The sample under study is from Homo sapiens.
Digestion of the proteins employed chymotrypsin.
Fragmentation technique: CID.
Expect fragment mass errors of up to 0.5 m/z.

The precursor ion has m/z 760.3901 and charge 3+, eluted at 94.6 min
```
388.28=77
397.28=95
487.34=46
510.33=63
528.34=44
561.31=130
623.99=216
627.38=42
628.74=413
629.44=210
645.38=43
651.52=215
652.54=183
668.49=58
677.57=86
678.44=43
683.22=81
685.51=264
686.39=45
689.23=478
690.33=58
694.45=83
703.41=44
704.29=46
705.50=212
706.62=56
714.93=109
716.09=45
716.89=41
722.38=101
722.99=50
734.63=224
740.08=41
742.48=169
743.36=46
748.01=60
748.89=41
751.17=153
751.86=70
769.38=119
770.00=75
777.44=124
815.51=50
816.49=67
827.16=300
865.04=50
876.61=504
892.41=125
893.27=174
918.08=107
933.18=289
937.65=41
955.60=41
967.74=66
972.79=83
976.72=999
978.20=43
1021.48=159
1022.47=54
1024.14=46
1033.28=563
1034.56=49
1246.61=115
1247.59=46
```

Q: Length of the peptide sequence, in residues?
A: Residue count: 19.

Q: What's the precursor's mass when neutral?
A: Neutral mass = 3 × (m/z − 1.00728) = 2278.148 Da.

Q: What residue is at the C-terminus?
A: Leucine or isoleucine, written L/I.

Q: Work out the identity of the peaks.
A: y4 561.31, y6 +SE 777.44, y7 +D 892.41, y8 +E 1021.48, y10 +PK 1246.61, y10^2 623.99, y11^2 +Y 705.50, y12^2 +K 769.38, y13^2 +D 827.16, y14^2 +V 876.61, y15^2 +L 933.18, y16^2 +S 976.72, y16^3 651.52, y17^2 +I 1033.28, y17^3 689.23, y18^3 +V 722.38, b5 528.34, b6 +V 627.38, b7 +D 742.48, b12^2 694.45, b13^2 +D 751.86, b4-H2O 397.28, b5-H2O 510.33, b12-H2O^2 685.51, b7 M+1 743.36, y8 M+1 1022.47, y10 M+1 1247.59

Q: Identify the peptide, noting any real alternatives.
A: DVISLVDKYPKEDSEIRC[Carbamidomethyl]L - confident

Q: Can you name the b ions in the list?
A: b5, b6, b7, b12 and b13.

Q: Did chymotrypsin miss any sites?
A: missed=1; after L5.

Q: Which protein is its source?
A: Ketohexokinase (KHK, P50053), residues 15 to 33.